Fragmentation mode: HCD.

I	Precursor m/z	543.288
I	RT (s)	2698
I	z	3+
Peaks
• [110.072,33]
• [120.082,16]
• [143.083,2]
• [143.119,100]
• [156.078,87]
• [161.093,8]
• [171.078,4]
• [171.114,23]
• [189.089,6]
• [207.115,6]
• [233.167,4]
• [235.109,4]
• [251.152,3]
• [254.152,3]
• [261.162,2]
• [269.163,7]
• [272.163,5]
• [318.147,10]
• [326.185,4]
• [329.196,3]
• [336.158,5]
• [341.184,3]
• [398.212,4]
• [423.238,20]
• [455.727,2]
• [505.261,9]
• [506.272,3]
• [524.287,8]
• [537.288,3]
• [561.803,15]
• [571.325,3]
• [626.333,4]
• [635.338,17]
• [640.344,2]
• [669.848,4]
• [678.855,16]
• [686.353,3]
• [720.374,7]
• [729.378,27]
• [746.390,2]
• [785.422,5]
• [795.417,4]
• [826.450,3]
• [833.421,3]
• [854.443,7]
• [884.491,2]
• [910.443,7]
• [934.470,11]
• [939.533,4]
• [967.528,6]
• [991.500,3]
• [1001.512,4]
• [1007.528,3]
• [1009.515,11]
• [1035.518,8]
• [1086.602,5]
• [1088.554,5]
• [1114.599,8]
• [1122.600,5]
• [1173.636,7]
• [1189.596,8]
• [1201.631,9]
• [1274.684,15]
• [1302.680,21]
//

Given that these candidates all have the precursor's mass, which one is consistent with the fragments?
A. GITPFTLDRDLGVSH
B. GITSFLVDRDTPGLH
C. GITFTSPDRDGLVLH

B. Series b and y, matched ions: 6 for A, 19 for B and 6 for C.

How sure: very high, 99%
Peak annotations:
imm(H): 110.072
imm(F): 120.082
a2: 143.119
y1: 156.078
internal-TS-CO: 161.093
internal-TS-H2O: 171.078
b2: 171.114
internal-TS: 189.089
internal-SF-CO: 207.115
internal-FL-CO: 233.167
internal-SF: 235.109
y2-H2O: 251.152
b3-H2O: 254.152
internal-FL: 261.162
y2: 269.163
b3: 272.163
internal-TSF-H2O: 318.147
y3: 326.185
internal-TSF: 336.158
b4-H2O: 341.184
y7^2: 398.212
y4: 423.238
y8^2: 455.727
y9^2: 505.261
y5-H2O: 506.272
y5: 524.287
parent-H2O^3: 537.288
y10^2: 561.803
y11-H2O^2: 626.333
y11^2: 635.338
y12-H2O^2: 669.848
y12^2: 678.855
y13-H2O^2: 720.374
y13^2: 729.378
y7: 795.417
y8: 910.443
y9-H2O: 991.500
y9: 1009.515
y10: 1122.600
a12: 1274.684
b12: 1302.680